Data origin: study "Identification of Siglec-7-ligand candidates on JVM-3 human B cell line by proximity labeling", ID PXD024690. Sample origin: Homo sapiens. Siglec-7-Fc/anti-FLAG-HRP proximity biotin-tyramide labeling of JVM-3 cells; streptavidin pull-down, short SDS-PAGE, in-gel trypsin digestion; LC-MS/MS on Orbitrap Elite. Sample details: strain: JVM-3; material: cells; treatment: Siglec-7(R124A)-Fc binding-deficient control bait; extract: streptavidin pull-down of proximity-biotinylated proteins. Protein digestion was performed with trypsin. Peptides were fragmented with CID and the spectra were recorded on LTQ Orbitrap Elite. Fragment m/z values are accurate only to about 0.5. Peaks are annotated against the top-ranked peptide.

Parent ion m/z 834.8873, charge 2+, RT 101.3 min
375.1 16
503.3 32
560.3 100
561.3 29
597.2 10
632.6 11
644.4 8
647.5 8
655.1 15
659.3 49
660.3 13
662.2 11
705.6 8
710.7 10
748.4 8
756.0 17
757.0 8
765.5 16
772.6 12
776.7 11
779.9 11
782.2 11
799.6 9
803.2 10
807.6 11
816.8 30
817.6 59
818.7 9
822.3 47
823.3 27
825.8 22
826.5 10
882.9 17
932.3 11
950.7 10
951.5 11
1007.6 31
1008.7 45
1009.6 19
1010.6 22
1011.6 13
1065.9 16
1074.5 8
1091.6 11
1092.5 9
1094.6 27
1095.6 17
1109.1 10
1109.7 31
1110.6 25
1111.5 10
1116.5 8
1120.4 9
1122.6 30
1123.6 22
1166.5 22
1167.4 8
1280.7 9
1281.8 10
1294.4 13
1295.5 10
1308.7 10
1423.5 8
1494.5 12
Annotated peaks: y3 (375.1) | y11^2 (655.1) | y6 (765.5) | precursor-18^2 (825.8) | y9-17 (1091.6) | y9-17 M+1 (1092.5) | b11 (1294.4) | b11 M+1 (1295.5) | y11 (1308.7)
Proposed peptides:
1. [+27.9949]-NMSEAQSKNEFLSR (0.25)
2. NMS[+27.9949]EAQSKNEFLSR (0.15)
Precursor neutral mass: 1667.760 Da